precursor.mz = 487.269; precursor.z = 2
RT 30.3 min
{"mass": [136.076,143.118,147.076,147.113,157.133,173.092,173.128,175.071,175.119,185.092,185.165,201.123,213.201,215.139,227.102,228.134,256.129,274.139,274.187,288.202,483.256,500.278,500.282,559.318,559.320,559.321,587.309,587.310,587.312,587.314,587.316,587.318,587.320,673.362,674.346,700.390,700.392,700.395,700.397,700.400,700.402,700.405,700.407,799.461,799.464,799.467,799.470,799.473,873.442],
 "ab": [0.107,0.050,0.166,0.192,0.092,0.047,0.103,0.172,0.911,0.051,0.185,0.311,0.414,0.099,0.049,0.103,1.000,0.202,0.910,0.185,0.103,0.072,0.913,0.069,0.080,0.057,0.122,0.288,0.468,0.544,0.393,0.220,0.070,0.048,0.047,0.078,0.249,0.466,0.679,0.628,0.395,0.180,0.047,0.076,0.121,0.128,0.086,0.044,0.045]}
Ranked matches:
1. SSVLSPEVR (confidence 99%)
Mods: none; Formula: C41H72N12O15; Monoisotopic mass: 972.5240 Da; Bond coverage: 6 of 8; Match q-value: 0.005; Stretches of unproven order: P6-E7
Fragment matches: 256.129 -> b3-H2O, 500.282 -> y4, 175.119 -> y1, 274.187 -> y2, 700.400 -> y6, 587.314 -> y5, 201.123 -> int. LS, 274.139 -> b3, 175.071 -> b2, 147.076 -> a2, 799.467 -> y7, 173.128 -> int. LS-CO, 483.256 -> y4-NH3, 185.092 -> int. SP, 227.102 -> int. PE

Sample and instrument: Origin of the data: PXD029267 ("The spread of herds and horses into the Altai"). Conditions of this sample: organism: Homo sapiens; material: dental calculus (ancient). Enzymatic digestion was performed using trypsin. Spectra were acquired on Q Exactive HF.